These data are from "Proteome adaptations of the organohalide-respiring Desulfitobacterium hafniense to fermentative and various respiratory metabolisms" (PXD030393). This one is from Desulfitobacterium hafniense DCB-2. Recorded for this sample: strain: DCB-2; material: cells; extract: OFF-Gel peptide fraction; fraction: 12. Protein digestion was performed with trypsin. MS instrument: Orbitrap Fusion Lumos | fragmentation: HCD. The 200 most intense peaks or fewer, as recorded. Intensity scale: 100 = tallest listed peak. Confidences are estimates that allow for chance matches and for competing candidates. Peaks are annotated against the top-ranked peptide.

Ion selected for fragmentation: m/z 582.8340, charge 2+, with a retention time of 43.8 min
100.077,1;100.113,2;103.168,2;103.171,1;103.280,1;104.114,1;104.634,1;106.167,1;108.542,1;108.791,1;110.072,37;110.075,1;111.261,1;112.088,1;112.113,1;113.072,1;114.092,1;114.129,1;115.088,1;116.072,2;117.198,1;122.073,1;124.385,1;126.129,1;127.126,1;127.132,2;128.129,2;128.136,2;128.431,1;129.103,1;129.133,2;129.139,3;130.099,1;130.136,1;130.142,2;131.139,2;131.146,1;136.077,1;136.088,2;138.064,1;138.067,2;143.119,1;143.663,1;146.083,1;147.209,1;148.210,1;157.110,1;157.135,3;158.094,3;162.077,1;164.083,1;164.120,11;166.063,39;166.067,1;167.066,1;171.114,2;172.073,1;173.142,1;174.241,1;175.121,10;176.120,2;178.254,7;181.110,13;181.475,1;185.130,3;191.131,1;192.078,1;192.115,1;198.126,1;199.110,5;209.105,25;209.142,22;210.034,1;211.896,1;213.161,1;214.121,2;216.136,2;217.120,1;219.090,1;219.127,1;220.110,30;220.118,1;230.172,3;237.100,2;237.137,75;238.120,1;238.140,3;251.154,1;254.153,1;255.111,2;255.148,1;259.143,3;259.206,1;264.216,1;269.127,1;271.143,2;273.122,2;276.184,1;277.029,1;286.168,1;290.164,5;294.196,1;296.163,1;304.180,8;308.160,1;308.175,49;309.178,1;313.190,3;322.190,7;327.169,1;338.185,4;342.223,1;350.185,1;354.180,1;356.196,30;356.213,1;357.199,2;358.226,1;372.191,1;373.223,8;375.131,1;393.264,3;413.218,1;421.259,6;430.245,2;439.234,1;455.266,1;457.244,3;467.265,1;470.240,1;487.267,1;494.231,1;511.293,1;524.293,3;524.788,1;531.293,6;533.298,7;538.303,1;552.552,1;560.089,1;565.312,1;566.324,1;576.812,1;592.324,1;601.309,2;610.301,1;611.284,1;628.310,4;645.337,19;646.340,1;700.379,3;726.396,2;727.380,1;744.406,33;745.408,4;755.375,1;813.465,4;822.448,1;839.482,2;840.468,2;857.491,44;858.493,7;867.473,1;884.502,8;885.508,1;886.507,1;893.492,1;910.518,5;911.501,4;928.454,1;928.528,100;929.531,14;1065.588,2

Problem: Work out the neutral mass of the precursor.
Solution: 1163.653 Da = 2 × (m/z − 1.00728).

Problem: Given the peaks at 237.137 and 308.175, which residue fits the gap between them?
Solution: The gap is 71.038, which matches alanine (A), residue mass 71.037.

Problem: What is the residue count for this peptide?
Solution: Length: 11 residues.

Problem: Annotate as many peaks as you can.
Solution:
- immonium H, 110.072
- immonium R-NH3, 112.088
- tag reporter, 126.129
- tag reporter, 127.126
- tag reporter, 127.132
- tag reporter, 128.129
- tag reporter, 128.136
- tag reporter, 129.133
- tag reporter, 129.139
- tag reporter, 130.136
- tag reporter, 130.142
- tag reporter, 131.139
- tag reporter, 131.146
- y(1)-H2O, 157.110
- int(AI-CO), 157.135
- y(1)-NH3, 158.094
- int(TP-CO), 171.114
- int(NG), 172.073
- y(1), 175.121
- int(HA-CO), 181.110
- int(AI), 185.130
- int(TP), 199.110
- int(HA), 209.105
- a(2), 209.142
- int(IV), 213.161
- int(VN), 214.121
- b(2)-H2O, 219.127
- b(2), 237.137
- b(2) 13C, 238.140
- int(NGT-H2O), 255.111
- y(2)-NH3, 259.143
- int(VNG), 271.143
- int(NGT), 273.122
- b(3)-H2O, 290.164
- b(3), 308.175
- b(3) 13C, 309.178
- int(HAI), 322.190
- y(3)-NH3, 356.196
- y(3)-NH3 13C, 357.199
- int(VNGT), 372.191
- y(3), 373.223
- a(4), 393.264
- b(4), 421.259
- y(4)-NH3, 457.244
- b(10)-NH3^2, 487.267
- y(10)-H2O^2, 524.293
- y(10)-NH3^2, 524.788
- y(5), 531.293
- y(10)^2, 533.298
- y(6)-NH3, 628.310
- y(6), 645.337
- y(6) 13C, 646.340
- y(7)-H2O, 726.396
- y(7)-NH3, 727.380
- y(7), 744.406
- y(7) 13C, 745.408
- y(8)-H2O, 839.482
- y(8)-NH3, 840.468
- y(8), 857.491
- y(8) 13C, 858.493
- y(9)-H2O, 910.518
- y(9)-NH3, 911.501
- y(9), 928.528
- y(9) 13C, 929.531
- y(10), 1065.588

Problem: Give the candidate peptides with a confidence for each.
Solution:
#1 VHAIVNGTPTR, very high

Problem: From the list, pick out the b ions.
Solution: b2, b3 and b4.

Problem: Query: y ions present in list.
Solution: y1, y3, y5, y6, y7, y8, y9 and y10.

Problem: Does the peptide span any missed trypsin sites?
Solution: Zero.

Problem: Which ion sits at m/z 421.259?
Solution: The peak at m/z 421.259 is the ion b(4), which here means the first 4 residues (VHAI), charge 1+.